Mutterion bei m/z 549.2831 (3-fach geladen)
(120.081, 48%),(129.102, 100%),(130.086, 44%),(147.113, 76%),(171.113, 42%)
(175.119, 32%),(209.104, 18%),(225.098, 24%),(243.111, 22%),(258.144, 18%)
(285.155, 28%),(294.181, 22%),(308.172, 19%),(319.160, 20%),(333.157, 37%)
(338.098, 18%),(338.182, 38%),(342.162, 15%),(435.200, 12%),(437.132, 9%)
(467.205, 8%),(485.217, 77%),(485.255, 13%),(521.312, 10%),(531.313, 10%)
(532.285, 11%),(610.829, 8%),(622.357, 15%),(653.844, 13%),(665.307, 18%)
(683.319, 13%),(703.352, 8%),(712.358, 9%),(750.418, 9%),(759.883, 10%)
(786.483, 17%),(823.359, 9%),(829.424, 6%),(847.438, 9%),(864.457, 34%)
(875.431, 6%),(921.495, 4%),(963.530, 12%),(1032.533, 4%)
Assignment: HSLM[+15.9949]PTVNQTQVFK
Estimated confidence: very high, 99%
Close rivals: nothing close
Modifications: oxidation on M4; Intensity explained: 65%; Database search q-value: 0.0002; Source protein: ATP-dependent DNA/RNA helicase DHX36 (DHX36, Q9H2U1); Measured neutral mass: 1644.827 Da; Residues whose order the peaks leave open: H1-S2, P5-T6, Q11-V12
Peak annotations: 129.102 (y1-18), 485.217 (b4), 147.113 (y1), 120.081 (imm(F)), 130.086 (y1-17), 338.182 (b3), 333.157 (b6-18(2+)), 864.457 (y7), 225.098 (b2), 243.111 (b4(2+)), 294.181 (y2), 665.307 (b6-18), 342.162 (b6(2+)), 622.357 (y5), 683.319 (b6), 963.530 (y8), 521.312 (y4), 847.438 (y7-17), 750.418 (y6), 467.205 (b4-18)

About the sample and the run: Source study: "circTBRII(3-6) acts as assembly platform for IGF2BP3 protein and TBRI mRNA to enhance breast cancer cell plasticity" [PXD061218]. Sample origin: Homo sapiens. The sample: strain: MDA-MB-231; material: cell lysate; extract: RNA pull-down with biotinylated antisense probe, on-bead tryptic digest. The proteins underwent trypsin digestion. The instrument in this experiment was Orbitrap Exploris 480; ions were fragmented by HCD.